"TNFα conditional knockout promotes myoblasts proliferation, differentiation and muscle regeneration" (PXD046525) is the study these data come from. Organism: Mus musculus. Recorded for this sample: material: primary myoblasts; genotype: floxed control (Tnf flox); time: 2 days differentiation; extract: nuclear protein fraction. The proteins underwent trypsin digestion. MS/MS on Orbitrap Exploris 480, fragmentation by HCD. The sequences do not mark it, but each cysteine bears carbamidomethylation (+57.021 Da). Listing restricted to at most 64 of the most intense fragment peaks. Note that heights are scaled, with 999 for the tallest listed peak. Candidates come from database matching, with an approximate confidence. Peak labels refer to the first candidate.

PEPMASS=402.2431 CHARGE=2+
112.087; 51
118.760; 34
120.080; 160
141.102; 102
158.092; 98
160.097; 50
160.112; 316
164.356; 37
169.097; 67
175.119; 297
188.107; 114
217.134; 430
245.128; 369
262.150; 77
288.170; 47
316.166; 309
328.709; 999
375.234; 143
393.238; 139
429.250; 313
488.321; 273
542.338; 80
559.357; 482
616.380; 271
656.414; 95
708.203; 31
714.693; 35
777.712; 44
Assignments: y1 +R 175.119 | y2 +S 262.150 | y3 +I 375.234 | y4 +L 488.321 | y5 +A 559.357 | b2 +ML 245.128 | b3 +A 316.166 | b4 +L 429.250 | b5 +I 542.338 | y1-NH3 158.092 | a2 217.134 | a3 288.170 | parent-H2O++ 393.238 | immonium R-NH3 112.087
Proposed sequence: MLALISR
Est. probability: 0.99
Mods: none | Molecular formula: C35H66N10O9S | Calculated mass: 802.4735 Da | Intensity explained: 57% | Cleavages seen: 5 of 6 | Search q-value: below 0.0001 | Protein: ADP-ribosylation factor-like protein 8B (Arl8b, Q9CQW2) | Position in protein: 1-7 | Species: Mus musculus